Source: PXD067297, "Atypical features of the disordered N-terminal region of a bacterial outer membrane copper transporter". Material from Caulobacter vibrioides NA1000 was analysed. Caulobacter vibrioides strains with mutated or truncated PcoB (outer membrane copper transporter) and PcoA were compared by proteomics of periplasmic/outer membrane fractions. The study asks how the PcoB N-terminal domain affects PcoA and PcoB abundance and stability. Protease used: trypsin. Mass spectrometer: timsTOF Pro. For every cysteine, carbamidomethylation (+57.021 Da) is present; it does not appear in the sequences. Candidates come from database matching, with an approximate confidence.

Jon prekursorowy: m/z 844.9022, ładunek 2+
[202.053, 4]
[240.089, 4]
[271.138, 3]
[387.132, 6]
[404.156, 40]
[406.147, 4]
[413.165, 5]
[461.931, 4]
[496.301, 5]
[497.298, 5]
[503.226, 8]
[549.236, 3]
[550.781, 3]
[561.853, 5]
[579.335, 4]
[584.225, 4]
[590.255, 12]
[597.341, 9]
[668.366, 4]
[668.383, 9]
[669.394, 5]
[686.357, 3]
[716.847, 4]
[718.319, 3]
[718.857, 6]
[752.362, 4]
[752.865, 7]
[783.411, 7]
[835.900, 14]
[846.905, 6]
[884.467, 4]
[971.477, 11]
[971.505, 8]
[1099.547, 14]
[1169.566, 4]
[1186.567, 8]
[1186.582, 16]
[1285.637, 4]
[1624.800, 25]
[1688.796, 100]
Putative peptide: NAAM[Oxidation]VSQSTDATHALR
Estimated probability: 0.99
PTMs: oxidation on M4
Mass error: -2.9 ppm
Share of listed intensity explained: 72%
Bond coverage: 11 of 15
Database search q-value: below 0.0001
Organism: Caulobacter vibrioides
Residues whose order the peaks leave open: N1-A2, H13-R16
Ions assigned: [(387.13, "b4-NH3"), (404.16, "b4"), (496.30, "y4"), (503.23, "b5"), (579.34, "y5-H2O"), (590.26, "b6"), (597.34, "y5"), (668.38, "y6"), (716.85, "y13++"), (718.32, "b7"), (752.36, "y14++"), (752.87, "y14++ isotope"), (783.41, "y7"), (835.90, "precursor-H2O++"), (884.47, "y8"), (971.48, "y9"), (1099.55, "y10"), (1169.57, "y11-NH3"), (1186.58, "y11"), (1285.64, "y12"), (1688.80, "precursor")]